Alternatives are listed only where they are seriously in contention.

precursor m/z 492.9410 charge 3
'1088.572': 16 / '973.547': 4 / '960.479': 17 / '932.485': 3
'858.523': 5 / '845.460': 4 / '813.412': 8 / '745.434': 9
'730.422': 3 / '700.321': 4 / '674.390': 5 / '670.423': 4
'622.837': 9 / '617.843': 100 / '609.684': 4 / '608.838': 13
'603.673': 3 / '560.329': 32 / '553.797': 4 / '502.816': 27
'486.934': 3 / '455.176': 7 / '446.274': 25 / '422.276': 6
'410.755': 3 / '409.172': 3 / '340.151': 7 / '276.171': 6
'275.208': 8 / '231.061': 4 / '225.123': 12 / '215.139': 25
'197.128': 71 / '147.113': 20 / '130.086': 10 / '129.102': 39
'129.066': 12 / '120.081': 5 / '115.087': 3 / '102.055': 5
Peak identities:
y1 147.113
y2 275.208
y3 422.276
y6^2 410.755
y7^2 446.274
y8^2 502.816
y9^2 560.329
y10^2 617.843
y11^2 674.390
b7 813.412
y1-H2O 129.102
y1-NH3 130.086
y10-H2O^2 608.838
b2-H2O 225.123
b3-H2O 340.151
b4-H2O 455.176
a1 102.055
a2 215.139
precursor-H2O^3 486.934
int. DD 231.061
int. FK 276.171
immonium F 120.081
Putative peptide: EIDDIAREIFKK
Certainty: 99%
Modified residues: none
Elemental formula: C66H109N17O21
Mass error: +1.9 ppm
Share of listed intensity explained: 67%
Cleavages seen: 10 of 11
Protein's organism: Akkermansia muciniphila
Precursor neutral mass: 1475.801 Da

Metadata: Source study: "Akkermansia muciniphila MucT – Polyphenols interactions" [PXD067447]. The sample was obtained from Akkermansia muciniphila ATCC BAA-835. Recorded for this sample: strain: MucT (ATCC BAA-835); material: cells; medium: basal medium; treatment: vehicle control; time: 21 h. Proteins were cut into peptides with trypsin. Spectra were acquired by HCD fragmentation; the instrument was Orbitrap Exploris 480.